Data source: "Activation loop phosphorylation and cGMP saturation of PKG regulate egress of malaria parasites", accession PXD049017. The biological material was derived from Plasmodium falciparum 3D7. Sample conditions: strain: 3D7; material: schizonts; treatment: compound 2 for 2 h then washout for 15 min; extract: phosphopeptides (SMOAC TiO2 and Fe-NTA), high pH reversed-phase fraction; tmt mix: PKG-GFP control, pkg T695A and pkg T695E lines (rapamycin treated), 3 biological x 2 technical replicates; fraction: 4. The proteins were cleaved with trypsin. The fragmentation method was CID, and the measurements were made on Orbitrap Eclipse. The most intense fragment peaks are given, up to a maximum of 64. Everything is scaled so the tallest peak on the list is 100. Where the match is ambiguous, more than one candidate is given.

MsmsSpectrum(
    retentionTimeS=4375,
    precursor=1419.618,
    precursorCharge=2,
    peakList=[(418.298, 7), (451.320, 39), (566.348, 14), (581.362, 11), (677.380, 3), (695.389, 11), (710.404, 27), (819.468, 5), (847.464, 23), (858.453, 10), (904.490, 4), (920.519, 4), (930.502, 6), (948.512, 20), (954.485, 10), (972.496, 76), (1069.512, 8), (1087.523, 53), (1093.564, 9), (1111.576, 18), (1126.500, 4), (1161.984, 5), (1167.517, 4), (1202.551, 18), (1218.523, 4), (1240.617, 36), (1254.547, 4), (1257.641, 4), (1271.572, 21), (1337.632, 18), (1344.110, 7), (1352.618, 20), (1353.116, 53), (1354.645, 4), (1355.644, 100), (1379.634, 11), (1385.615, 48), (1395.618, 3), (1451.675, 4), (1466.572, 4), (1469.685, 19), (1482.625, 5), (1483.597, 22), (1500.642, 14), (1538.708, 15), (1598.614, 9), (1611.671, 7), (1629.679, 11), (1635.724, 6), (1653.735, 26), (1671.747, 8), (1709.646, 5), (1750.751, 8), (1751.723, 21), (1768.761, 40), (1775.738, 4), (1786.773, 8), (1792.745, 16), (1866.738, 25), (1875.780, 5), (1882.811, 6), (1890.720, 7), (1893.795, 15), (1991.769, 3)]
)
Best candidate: [+304.2071]-LYEHTYEDNS[+79.9663]DDNYEDK[+304.2071]
Confidence: 99%
Modified residues: a TMTpro tag on the N-terminus, phosphorylation on S10 and a TMTpro tag on K17
Share of listed intensity explained: 83%
Source protein: Splicing factor 3A subunit 1, putative (PF3D7_1474500, Q8IK93)
Residues: 444-460
Taxon: Plasmodium falciparum
Observed mass: 2837.221 Da
Explained peaks: {"y1": 451.320, "y2": 566.348, "y3": 695.389, "y4": 858.453, "y5": 972.496, "y6": 1087.523, "y7": 1202.551, "y9": 1483.597, "y10": 1598.614, "y12": 1890.720, "y13": 1991.769, "b1": 418.298, "b2": 581.362, "b3": 710.404, "b4": 847.464, "b5": 948.512, "b6": 1111.576, "b7": 1240.617, "b8": 1355.644, "b9": 1469.685, "b11": 1751.723, "b12": 1866.738, "y3-18": 677.380, "y5-18": 954.485, "y6-18": 1069.512, "y8-98": 1271.572, "y9-98": 1385.615, "y9-17": 1466.572, "y10-98": 1500.642, "y11-98": 1629.679, "y11-18": 1709.646, "y12-98": 1792.745, "y13-98": 1893.795, "y16-98^2": 1161.984, "b5-18": 930.502, "b6-18": 1093.564, "b8-18": 1337.632, "b9-18": 1451.675, "b10-98": 1538.708, "b11-98": 1653.735, "b12-98": 1768.761, "b13-98": 1882.811, "a4": 819.468, "a5": 920.519}